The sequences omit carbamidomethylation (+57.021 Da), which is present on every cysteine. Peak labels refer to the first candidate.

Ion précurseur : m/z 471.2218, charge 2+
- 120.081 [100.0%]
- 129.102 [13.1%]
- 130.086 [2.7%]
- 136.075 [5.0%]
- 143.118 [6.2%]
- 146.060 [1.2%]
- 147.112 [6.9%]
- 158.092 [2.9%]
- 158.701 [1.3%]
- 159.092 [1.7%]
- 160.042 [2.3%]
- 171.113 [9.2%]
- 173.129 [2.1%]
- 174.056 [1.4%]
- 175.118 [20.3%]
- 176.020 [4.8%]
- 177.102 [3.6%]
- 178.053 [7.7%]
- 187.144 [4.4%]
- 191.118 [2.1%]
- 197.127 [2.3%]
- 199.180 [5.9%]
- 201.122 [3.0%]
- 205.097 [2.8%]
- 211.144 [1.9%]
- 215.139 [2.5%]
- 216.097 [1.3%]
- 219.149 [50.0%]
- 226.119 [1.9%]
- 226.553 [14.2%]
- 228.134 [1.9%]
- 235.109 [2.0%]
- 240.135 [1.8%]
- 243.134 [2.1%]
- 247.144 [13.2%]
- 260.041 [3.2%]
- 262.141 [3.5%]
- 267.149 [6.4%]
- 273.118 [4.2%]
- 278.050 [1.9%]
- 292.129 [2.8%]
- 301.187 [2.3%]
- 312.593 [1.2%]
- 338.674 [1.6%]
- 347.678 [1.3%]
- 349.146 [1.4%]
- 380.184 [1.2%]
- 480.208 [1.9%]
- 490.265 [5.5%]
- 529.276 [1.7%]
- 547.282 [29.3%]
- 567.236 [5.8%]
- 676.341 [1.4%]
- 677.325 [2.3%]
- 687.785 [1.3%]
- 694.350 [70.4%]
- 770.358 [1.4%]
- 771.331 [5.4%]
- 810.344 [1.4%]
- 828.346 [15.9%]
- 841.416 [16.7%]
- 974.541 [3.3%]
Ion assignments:
147.112 y1+
262.141 y2+
480.208 y3+
567.236 y4+
771.331 y6+
828.346 y7+
171.113 b2+
228.134 b3+
129.102 y1-H2O+
130.086 y1-NH3+
349.146 y5-NH3++
810.344 y7-H2O+
143.118 a2+
292.129 int(GFS)
120.081 imm. F
159.092 imm. W
Assignment: LGGFSW[Dioxidation]DK 0.75
Observed mass: 940.429 Da

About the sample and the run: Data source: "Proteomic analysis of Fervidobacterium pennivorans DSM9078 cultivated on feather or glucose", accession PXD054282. Derived from Fervidobacterium pennivorans DSM 9078. Experimental condition: strain: DSM 9078; genome: CP003260. Digest: trypsin. Which instrument? Orbitrap Exploris 480.